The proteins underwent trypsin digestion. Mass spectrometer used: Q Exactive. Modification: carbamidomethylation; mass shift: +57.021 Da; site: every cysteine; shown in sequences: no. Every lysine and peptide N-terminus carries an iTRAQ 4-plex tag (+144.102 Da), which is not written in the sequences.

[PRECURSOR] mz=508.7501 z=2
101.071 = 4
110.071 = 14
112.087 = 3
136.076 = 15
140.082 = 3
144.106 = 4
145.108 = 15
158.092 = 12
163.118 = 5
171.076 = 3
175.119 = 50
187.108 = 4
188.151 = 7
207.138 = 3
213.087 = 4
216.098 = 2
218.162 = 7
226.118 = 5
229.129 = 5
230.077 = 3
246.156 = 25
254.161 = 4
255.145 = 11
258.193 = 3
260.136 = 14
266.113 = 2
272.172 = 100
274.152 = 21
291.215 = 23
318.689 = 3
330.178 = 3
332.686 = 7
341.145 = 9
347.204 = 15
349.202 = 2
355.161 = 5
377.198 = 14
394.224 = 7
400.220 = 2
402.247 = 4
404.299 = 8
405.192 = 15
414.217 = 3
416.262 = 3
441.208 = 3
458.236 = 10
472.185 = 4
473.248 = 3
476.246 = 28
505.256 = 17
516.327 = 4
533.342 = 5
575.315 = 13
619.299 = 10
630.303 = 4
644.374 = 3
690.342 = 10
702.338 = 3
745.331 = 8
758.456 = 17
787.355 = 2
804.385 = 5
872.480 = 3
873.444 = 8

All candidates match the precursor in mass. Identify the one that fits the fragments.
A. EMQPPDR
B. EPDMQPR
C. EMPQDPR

Option C: EMPQDPR. Compare the matched b and y ions: 4 for A, 4 for B and 6 for C.

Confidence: very likely
Assignments: 272.17 y2; 175.12 y1; 246.16 a1; 274.15 b1; 405.19 b2; 145.11 tag ion; 377.20 a2; 158.09 y1-17; 255.15 y2-17; 341.15 int(PQD); 745.33 b5; 226.12 int(PQ); 472.19 int(MPQD); 254.16 y2-18; 630.30 b4; 101.07 immonium Q; 213.09 int(DP); 112.09 immonium R-17